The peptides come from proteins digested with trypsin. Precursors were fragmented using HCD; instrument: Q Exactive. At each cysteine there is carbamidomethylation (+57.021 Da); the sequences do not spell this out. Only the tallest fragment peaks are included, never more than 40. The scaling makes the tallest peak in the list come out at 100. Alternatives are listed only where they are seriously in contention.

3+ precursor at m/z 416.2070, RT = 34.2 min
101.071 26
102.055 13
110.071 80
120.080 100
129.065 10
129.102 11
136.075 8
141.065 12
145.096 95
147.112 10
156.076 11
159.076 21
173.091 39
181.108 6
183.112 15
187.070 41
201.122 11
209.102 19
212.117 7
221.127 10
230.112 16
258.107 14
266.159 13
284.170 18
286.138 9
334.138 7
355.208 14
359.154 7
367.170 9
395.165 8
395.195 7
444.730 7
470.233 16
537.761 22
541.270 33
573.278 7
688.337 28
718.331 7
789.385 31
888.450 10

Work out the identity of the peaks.
y1 at 147.11, y2 at 284.17, y3 at 355.21, y4 at 470.23, y5 at 541.27, y6 at 688.34, y7 at 789.39, y7^2 at 395.20, y8 at 888.45, y8^2 at 444.73, y10^2 at 537.76, y11^2 at 573.28, b2 at 173.09, b3 at 230.11, b4 at 359.15, y1-H2O at 129.10, y2-H2O at 266.16, a2 at 145.10, internal-AG-CO at 101.07, internal-AG at 129.07, internal-GE-CO at 159.08, internal-AH-CO at 181.11, internal-VT-H2O at 183.11, internal-GE at 187.07, internal-VT at 201.12, internal-AH at 209.10, internal-AGE at 258.11, internal-GEV at 286.14, internal-FAD at 334.14, internal-ADAH at 395.17, E immonium at 102.06, H immonium at 110.07, F immonium at 120.08

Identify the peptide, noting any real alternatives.
TAGEVTFADAHK (prob. 0.99)